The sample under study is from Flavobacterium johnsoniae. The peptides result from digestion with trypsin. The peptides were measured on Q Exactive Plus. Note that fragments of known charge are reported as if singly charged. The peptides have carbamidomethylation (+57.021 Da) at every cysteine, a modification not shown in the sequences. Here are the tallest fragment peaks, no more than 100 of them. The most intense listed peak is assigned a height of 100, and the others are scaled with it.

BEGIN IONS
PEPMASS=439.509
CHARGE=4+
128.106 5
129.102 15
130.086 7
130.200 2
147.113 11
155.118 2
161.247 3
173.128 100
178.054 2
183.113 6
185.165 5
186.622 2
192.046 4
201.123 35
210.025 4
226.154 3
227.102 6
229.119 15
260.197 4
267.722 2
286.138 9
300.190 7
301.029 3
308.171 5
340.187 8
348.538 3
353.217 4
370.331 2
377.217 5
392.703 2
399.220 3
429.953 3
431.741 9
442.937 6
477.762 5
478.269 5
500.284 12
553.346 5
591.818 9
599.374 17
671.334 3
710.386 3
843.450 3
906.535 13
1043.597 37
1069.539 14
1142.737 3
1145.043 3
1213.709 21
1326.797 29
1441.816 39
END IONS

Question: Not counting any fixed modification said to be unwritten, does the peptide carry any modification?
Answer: No, there is none to report.

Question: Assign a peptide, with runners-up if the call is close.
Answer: TVIDLGIHGLHPELIK 99%

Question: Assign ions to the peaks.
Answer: 147.113 (y1); 260.197 (y2); 599.374 (y5); 300.190 (y5^2); 906.535 (y8); 1043.597 (y9); 348.538 (y9^3); 1213.709 (y11); 1326.797 (y12); 442.937 (y12^3); 1441.816 (y13); 201.123 (b2); 129.102 (y1-H2O); 130.086 (y1-NH3); 183.113 (b2-H2O); 173.128 (a2); 227.102 (int PE); 229.119 (int ID); 286.138 (int DLG); 308.171 (int GIH); 340.187 (int PEL)

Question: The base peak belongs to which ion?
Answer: m/z 173.128 is a2: the first 2 residues (TV), charge 1+, minus CO.

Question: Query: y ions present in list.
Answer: y1, y2, y5, y8, y9, y11, y12 and y13.

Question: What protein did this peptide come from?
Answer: Ribonuclease Y (rny, A5FNQ7), residues 305 to 320.

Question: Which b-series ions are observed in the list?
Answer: b2.